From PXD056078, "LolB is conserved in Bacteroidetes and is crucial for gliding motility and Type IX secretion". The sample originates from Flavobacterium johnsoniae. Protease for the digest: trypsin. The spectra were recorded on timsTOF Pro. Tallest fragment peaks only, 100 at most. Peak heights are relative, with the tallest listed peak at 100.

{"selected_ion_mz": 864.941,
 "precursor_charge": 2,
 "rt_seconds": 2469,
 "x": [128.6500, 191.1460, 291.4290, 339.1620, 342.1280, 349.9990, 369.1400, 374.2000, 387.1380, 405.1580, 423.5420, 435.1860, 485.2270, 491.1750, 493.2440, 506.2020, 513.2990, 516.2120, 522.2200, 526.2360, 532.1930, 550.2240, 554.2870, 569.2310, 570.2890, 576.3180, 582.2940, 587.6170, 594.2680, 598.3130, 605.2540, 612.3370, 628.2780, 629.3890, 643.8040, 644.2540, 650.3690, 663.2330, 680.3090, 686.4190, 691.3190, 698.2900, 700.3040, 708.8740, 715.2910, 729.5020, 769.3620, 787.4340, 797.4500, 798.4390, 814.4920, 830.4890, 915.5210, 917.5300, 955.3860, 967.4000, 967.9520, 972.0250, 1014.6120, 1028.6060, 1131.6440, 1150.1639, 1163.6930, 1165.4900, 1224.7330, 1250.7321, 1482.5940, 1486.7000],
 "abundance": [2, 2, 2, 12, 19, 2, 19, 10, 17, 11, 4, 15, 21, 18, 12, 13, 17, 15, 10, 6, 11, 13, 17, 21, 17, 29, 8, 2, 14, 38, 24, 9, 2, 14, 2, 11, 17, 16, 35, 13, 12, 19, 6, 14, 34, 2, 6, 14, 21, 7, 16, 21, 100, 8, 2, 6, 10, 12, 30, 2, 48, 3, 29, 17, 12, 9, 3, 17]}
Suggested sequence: DTSTYFVTQGVINGVK (90%)
Modified residues: none | Elemental formula: C77H121N19O26 | Share of listed intensity explained: 27% | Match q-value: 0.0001 | Protein: Cytochrome c domain-containing protein (SAMN05444388_10530, A0A1M5NKY4) | Protein's organism: Flavobacterium johnsoniae | Order not shown by the fragments: D1-T4, Y5-F6, V11-K16
Ions assigned:
  629.3890 y6
  686.4190 y7
  814.4920 y8
  915.5210 y9
  1014.6120 y10
  405.1580 b4
  715.2910 b6
  513.2990 y5-NH3
  797.4500 y8-NH3
  798.4390 y15-H2O++
  550.2240 b5-H2O